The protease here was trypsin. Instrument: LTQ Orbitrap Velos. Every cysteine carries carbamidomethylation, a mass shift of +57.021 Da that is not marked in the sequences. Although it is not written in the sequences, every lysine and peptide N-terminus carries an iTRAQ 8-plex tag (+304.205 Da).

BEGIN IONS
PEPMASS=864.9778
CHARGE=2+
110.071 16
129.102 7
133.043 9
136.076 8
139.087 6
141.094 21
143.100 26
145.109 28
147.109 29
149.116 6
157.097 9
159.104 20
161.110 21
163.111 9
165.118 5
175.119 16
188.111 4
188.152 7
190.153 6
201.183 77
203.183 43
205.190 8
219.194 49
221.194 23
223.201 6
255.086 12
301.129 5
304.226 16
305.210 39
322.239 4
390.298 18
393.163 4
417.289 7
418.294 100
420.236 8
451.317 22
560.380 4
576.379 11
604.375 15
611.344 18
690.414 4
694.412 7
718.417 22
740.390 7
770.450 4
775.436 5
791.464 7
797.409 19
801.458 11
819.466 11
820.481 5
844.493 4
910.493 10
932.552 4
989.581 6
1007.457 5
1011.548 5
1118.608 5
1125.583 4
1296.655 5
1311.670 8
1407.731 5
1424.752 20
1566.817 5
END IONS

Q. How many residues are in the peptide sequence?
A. It contains 9 residues.

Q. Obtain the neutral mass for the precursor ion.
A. The neutral mass is 1727.941 Da, from (m/z − 1.00728) × 2.

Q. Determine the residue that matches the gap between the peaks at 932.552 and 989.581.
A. The residue mass of glycine (G) is 57.021, which matches the gap of 57.029.

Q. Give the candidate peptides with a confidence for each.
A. LWNTLGECK
Confidence in the match: 99%

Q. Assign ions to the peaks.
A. y1 = 451.317 | y2 = 611.344 | y3 = 740.390 | y4 = 797.409 | y5 = 910.493 | y6 = 1011.548 | y7 = 1125.583 | y8 = 1311.670 | b1 = 418.294 | b2 = 604.375 | b3 = 718.417 | b4 = 819.466 | b5 = 932.552 | b6 = 989.581 | b7 = 1118.608 | b4-18 = 801.458 | a1 = 390.298 | a2 = 576.379 | a3 = 690.414 | a4 = 791.464 | immonium C(cam) = 133.043 | cleaved tag = 305.210

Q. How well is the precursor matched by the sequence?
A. Calculated m/z 864.9818 implies an error of -4.6 ppm.

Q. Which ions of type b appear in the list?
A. b1, b2, b3, b4, b5, b6 and b7.